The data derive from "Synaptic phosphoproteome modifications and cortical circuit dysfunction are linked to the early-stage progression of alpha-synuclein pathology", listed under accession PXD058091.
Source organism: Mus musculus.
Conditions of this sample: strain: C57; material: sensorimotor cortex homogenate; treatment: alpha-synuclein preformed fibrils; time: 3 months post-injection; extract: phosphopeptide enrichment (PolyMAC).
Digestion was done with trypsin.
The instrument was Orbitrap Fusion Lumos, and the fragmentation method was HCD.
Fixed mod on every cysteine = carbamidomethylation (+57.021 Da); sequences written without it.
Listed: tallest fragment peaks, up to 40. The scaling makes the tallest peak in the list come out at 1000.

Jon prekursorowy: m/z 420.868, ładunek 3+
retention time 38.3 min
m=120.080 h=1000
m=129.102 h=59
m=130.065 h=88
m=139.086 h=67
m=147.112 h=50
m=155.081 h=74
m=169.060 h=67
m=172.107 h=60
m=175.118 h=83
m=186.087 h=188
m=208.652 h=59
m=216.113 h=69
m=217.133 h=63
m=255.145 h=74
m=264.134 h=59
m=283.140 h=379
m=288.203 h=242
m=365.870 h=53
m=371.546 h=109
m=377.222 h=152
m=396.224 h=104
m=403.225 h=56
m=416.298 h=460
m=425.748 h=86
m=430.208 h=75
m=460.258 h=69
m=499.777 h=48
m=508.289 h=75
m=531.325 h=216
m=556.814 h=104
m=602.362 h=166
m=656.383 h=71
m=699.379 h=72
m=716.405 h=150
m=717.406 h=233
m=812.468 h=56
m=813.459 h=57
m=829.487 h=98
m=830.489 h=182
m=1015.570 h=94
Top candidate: GWS(+79.97)PPPEVRR
Confidence: probable, 90%
Mods: phosphorylation on S3
Chemical formula: C53H82N17O17P
Matched intensity: 10%
Bonds covered: 4 of 9
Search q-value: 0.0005
Measured neutral mass: 1259.582 Da
Ion assignments:
175.118 y1
216.113 a2
377.222 y6²⁺
425.748 y7²⁺
460.258 y8-H3PO4²⁺
656.383 y5
Probably co-isolated: FPGQLNADLRK, charge 3, m/z 420.24; its peaks: y1 147.112, y3 416.298, b4 430.208, y4 531.325, y5 602.362, y6 716.405, y7 829.487